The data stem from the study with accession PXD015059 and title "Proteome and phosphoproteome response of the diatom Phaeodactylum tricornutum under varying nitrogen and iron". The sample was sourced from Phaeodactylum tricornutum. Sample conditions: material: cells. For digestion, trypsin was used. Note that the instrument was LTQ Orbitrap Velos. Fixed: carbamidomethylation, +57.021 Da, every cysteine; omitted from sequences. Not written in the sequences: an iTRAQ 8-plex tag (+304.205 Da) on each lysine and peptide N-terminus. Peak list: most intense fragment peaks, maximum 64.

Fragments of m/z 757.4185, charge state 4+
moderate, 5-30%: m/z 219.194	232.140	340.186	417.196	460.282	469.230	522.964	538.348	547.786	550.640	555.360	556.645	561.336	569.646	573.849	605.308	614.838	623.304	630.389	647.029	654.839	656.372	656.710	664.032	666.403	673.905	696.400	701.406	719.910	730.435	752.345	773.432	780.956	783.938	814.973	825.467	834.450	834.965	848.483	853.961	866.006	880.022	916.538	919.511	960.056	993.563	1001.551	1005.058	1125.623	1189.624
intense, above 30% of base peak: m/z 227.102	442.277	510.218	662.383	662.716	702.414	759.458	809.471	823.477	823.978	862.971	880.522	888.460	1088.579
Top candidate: KSVCEP[+15.9949]LQTGITSIDAM[+15.9949]IPIGR [low]
Measured neutral mass: 3025.645 Da
Assigned peaks:
  232.140 y2
  442.277 y4
  555.360 y5
  773.432 y7
  888.460 y8
  1001.551 y9
  1088.579 y10
  1189.624 y11
  719.910 b7^2
  783.938 b8^2
  862.971 b10^2
  919.511 b11^2
  1125.623 y11-CH4SO
  825.467 b9-H2O^2
  853.961 b10-H2O^2
  417.196 internal-TSID